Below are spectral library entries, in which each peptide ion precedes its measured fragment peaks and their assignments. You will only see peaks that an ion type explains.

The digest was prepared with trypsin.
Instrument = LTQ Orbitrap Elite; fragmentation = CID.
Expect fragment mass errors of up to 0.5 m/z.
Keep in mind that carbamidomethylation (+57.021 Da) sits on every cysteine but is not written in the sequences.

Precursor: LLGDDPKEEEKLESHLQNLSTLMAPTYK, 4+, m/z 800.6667
508.32 20 y4
509.33 7 y4 isotope
514.30 7 b5
579.32 25 y5
580.40 8 y5 isotope
710.37 54 y6
711.39 20 y6 isotope
721.41 26 b7-H2O
730.58 34 b19+++
823.48 18 y7
924.56 23 y8
925.59 17 y8 isotope
992.20 100 y26+++
997.51 6 b9
1011.56 28 y9
1012.55 13 y9 isotope
1038.78 12 b18++
1095.33 14 b19++
1138.84 8 b20++
1189.43 7 b21++
ID confidence: 90%